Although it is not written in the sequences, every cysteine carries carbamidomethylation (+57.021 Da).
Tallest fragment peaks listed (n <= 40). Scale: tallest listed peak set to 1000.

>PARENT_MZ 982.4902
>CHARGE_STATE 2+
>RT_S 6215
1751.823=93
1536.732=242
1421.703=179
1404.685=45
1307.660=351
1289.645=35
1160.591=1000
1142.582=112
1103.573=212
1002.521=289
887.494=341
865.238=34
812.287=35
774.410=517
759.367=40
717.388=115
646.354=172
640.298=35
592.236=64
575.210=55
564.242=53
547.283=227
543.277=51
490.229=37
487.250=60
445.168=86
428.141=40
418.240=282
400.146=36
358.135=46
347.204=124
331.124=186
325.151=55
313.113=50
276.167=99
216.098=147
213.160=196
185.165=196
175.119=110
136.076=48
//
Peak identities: 175.12 y1 +R, 276.17 y2 +T, 347.20 y3 +A, 418.24 y4 +A, 547.28 y5 +E, 646.35 y6 +V, 717.39 y7 +A, 774.41 y8 +G, 887.49 y9 +L, 1002.52 y10 +D, 1103.57 y11 +T, 1160.59 y12 +G, 1307.66 y13 +F, 1421.70 y14 +N, 1536.73 y15 +D, 1751.82 y17 +SQ, 213.16 b2 +LV, 543.28 b5 +SQD, 1142.58 y12-H2O, 1289.65 y13-H2O, 1404.69 y14-NH3, 640.30 b6-NH3, 185.17 a2, 216.10 internal SQ, 313.11 internal SQD-H2O, 331.12 internal SQD, 358.14 internal QDN, 445.17 internal SQDN
ID: LVSQDNFGTDLGAVEAATR
Posterior probability: 99%
Theoretical neutral mass: 1962.9647 Da; Bonds covered: 16 of 18; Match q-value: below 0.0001; Neutral mass: 1962.966 Da

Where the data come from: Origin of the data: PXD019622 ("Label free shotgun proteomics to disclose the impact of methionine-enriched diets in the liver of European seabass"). Organism(s): Dicentrarchus labrax. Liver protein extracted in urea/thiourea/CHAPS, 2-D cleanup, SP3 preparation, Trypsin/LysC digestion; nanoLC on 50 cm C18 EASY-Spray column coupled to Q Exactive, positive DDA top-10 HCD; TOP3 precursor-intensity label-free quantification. The sample: material: liver; time: 85 days of feeding. The proteins were cleaved with trypsin. Mass spectrometer used: Q Exactive.